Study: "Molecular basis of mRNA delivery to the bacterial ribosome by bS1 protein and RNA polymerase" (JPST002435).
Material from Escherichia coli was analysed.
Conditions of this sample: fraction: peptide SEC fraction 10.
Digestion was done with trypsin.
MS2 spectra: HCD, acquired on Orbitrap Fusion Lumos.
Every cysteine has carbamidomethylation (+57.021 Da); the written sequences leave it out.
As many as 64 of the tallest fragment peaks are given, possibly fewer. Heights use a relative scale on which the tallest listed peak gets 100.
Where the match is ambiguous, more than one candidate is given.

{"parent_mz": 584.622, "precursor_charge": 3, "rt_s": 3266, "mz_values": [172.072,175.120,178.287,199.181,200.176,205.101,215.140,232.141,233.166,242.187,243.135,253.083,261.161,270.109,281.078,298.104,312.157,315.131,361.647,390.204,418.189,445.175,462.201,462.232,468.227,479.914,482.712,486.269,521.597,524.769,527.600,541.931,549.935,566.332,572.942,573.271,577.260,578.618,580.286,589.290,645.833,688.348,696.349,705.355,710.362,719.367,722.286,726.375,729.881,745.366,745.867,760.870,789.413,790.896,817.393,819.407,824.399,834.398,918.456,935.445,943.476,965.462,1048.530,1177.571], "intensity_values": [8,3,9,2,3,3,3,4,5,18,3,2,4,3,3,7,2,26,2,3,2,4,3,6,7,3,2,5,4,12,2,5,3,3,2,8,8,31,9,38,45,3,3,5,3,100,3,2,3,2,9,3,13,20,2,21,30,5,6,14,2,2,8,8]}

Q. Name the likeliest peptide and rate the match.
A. NGE(me)FIEITEKDTEGR 0.90

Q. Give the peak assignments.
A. y1 (175.12); y2 (232.14); y4 (462.23); y5 (577.26); y6 (705.36); y7 (834.40); y8 (935.45); y8++ (468.23); y9 (1048.53); y9++ (524.77); y10 (1177.57); y10++ (589.29); y11++ (645.83); y12++ (719.37); y12+++ (479.91); y13++ (790.90); y13+++ (527.60); y14++ (819.41); b2 (172.07); b3 (315.13); b4 (462.20); b8 (918.46); y10-H2O++ (580.29); y12-H2O++ (710.36); b3-NH3 (298.10); b4-NH3 (445.18); parent-H2O+++ (578.62); int. IT (215.14); int. FI-CO (233.17); int. IE (243.14); int. FI (261.16); int. FIE (390.20)